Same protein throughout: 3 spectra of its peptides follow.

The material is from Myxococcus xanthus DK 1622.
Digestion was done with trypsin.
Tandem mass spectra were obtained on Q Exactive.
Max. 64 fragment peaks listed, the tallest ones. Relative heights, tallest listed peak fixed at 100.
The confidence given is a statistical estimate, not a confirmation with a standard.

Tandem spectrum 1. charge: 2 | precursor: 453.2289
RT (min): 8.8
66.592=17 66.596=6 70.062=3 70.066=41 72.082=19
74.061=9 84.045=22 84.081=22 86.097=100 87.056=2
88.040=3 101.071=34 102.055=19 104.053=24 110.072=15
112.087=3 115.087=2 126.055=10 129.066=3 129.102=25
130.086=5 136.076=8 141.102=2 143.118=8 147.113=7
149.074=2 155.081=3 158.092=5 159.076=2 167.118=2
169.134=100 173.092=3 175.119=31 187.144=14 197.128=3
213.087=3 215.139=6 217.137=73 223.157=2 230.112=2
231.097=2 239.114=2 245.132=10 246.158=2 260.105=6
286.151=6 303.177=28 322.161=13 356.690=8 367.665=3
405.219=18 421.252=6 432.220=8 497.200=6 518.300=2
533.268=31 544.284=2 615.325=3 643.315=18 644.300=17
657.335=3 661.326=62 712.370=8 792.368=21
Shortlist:
  LMQTEQR, probability 0.99
Labelled peaks:
66.592=17 [?] 66.596=6 [?] 70.062=3 [?] 70.066=41 [?] 72.082=19 [?]
74.061=9 [Imm-T] 84.045=22 [Imm-E-H2O] 84.081=22 [?] 86.097=100 [Imm-L/I] 87.056=2 [?]
88.040=3 [?] 101.071=34 [Imm-Q] 102.055=19 [Imm-E] 104.053=24 [Imm-M] 110.072=15 [?]
112.087=3 [Imm-R-NH3] 115.087=2 [?] 126.055=10 [?] 129.066=3 [?] 129.102=25 [?]
130.086=5 [?] 136.076=8 [?] 141.102=2 [?] 143.118=8 [?] 147.113=7 [?]
149.074=2 [?] 155.081=3 [?] 158.092=5 [y1-NH3] 159.076=2 [?] 167.118=2 [?]
169.134=100 [?] 173.092=3 [?] 175.119=31 [y1] 187.144=14 [?] 197.128=3 [?]
213.087=3 [TE-H2O internal] 215.139=6 [?] 217.137=73 [a2] 223.157=2 [?] 230.112=2 [QT internal]
231.097=2 [TE internal] 239.114=2 [?] 245.132=10 [b2] 246.158=2 [?] 260.105=6 [MQ internal]
286.151=6 [y2-NH3] 303.177=28 [y2] 322.161=13 [y5-H2O²⁺] 356.690=8 [?] 367.665=3 [?]
405.219=18 [?] 421.252=6 [?] 432.220=8 [y3] 497.200=6 [?] 518.300=2 [?]
533.268=31 [y4] 544.284=2 [?] 615.325=3 [?] 643.315=18 [y5-H2O] 644.300=17 [y5-NH3]
657.335=3 [?] 661.326=62 [y5] 712.370=8 [?] 792.368=21 [y6]

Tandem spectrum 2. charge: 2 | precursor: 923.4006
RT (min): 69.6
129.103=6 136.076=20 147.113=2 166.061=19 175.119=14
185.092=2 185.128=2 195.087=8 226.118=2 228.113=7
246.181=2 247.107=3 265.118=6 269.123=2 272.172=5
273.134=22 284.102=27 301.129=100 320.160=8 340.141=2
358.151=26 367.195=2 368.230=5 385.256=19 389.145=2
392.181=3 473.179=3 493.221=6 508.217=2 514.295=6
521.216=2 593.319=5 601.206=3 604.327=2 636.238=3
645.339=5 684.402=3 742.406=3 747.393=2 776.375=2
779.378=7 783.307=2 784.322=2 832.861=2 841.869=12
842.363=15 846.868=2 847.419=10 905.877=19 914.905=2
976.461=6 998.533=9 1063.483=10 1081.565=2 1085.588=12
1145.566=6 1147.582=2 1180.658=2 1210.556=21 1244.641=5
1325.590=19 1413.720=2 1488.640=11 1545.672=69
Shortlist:
  YHGYDFSEAMMEPLR, probability 0.99
Labelled peaks:
129.103=6 [?] 136.076=20 [Imm-Y] 147.113=2 [?] 166.061=19 [?] 175.119=14 [y1]
185.092=2 [?] 185.128=2 [?] 195.087=8 [HG internal] 226.118=2 [?] 228.113=7 [?]
246.181=2 [?] 247.107=3 [?] 265.118=6 [?] 269.123=2 [?] 272.172=5 [?]
273.134=22 [a2] 284.102=27 [?] 301.129=100 [b2] 320.160=8 [?] 340.141=2 [b3-H2O]
358.151=26 [b3] 367.195=2 [?] 368.230=5 [y3-NH3] 385.256=19 [y3] 389.145=2 [?]
392.181=3 [?] 473.179=3 [HGYD internal] 493.221=6 [a4] 508.217=2 [?] 514.295=6 [y4]
521.216=2 [b4] 593.319=5 [?] 601.206=3 [?] 604.327=2 [?] 636.238=3 [b5]
645.339=5 [y5] 684.402=3 [?] 742.406=3 [?] 747.393=2 [?] 776.375=2 [y6]
779.378=7 [?] 783.307=2 [b6] 784.322=2 [?] 832.861=2 [y14-H2O²⁺] 841.869=12 [y14²⁺]
842.363=15 [?] 846.868=2 [?] 847.419=10 [y7] 905.877=19 [?] 914.905=2 [?]
976.461=6 [y8] 998.533=9 [?] 1063.483=10 [y9] 1081.565=2 [?] 1085.588=12 [?]
1145.566=6 [?] 1147.582=2 [?] 1180.658=2 [?] 1210.556=21 [y10] 1244.641=5 [?]
1325.590=19 [y11] 1413.720=2 [?] 1488.640=11 [y12] 1545.672=69 [y13]
Probably mixed in: VGYLAQEPQLDASLDVK (2+, m/z 923.48): 147.113 y1, 246.181 y2, 320.160 b3, 747.393 y7, 1085.588 y10, 1413.720 y13

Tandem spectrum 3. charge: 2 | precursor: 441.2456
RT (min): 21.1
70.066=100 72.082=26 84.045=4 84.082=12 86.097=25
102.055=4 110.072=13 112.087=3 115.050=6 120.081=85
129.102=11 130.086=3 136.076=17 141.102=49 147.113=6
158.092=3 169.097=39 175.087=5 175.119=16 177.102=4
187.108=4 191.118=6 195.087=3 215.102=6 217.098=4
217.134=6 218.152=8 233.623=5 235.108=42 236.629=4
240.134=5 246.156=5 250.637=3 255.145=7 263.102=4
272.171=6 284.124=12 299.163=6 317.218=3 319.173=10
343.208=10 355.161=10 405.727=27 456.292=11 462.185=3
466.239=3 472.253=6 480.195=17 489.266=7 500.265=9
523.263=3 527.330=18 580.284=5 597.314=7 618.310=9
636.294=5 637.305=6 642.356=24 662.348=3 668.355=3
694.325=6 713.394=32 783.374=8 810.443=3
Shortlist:
  APADALAPR, probability 0.99
Labelled peaks:
70.066=100 [Imm-P] 72.082=26 [?] 84.045=4 [?] 84.082=12 [?] 86.097=25 [Imm-L/I]
102.055=4 [?] 110.072=13 [?] 112.087=3 [Imm-R-NH3] 115.050=6 [?] 120.081=85 [?]
129.102=11 [?] 130.086=3 [?] 136.076=17 [?] 141.102=49 [a2] 147.113=6 [?]
158.092=3 [y1-NH3] 169.097=39 [b2] 175.087=5 [?] 175.119=16 [y1] 177.102=4 [?]
187.108=4 [?] 191.118=6 [?] 195.087=3 [?] 215.102=6 [?] 217.098=4 [?]
217.134=6 [?] 218.152=8 [?] 233.623=5 [?] 235.108=42 [?] 236.629=4 [?]
240.134=5 [b3] 246.156=5 [?] 250.637=3 [?] 255.145=7 [y2-NH3] 263.102=4 [?]
272.171=6 [y2] 284.124=12 [PAD internal] 299.163=6 [?] 317.218=3 [?] 319.173=10 [?]
343.208=10 [y3] 355.161=10 [b4] 405.727=27 [y8²⁺] 456.292=11 [y4] 462.185=3 [?]
466.239=3 [?] 472.253=6 [?] 480.195=17 [?] 489.266=7 [?] 500.265=9 [?]
523.263=3 [?] 527.330=18 [y5] 580.284=5 [?] 597.314=7 [?] 618.310=9 [?]
636.294=5 [?] 637.305=6 [?] 642.356=24 [y6] 662.348=3 [?] 668.355=3 [?]
694.325=6 [?] 713.394=32 [y7] 783.374=8 [?] 810.443=3 [y8]

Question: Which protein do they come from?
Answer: Methyltransferase type 12 domain-containing protein (MXAN_4620, Q1D3I5).

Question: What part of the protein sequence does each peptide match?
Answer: LMQTEQR (105-111), YHGYDFSEAMMEPLR (141-155), APADALAPR (370-378).

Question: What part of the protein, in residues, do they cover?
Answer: The coverage comes to 31 of 724 residues, or 4%.